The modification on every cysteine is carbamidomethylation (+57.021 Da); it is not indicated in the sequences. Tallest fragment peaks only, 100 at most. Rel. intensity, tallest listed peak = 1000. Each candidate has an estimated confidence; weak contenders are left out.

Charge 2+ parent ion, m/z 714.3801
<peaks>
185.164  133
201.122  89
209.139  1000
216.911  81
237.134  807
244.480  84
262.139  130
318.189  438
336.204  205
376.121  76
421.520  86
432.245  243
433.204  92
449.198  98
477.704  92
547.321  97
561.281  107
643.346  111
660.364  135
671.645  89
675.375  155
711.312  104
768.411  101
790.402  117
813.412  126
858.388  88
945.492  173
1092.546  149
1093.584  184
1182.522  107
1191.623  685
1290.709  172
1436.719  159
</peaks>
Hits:
#1 HVVFGEVVEGLDK (99%)
Mods: none
Chemical formula: C65H102N16O20
Monoisotopic mass: 1426.7456 Da
Matched intensity: 67%
Bond coverage: 8 of 12
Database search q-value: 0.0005
Measured neutral mass: 1426.746 Da
Order not shown by the fragments: G5-V7, G10-L11, D12-K13
Peaks accounted for:
* 209.139 = a2+
* 237.134 = b2+
* 262.139 = y2+
* 318.189 = b3-H2O+
* 336.204 = b3+
* 432.245 = y4+
* 561.281 = y5+
* 660.364 = y6+
* 768.411 = b7+
* 945.492 = y9+
* 1092.546 = y10+
* 1191.623 = y11+
* 1290.709 = y12+

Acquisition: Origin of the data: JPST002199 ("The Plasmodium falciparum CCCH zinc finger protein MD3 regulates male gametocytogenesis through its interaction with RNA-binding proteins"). BioID proximity labelling in gametocytes, streptavidin enrichment of biotinylated proteins, then LC-MS/MS proteomics. Sample details: organism: Plasmodium falciparum. The digestion used trypsin. Dissociation method: HCD.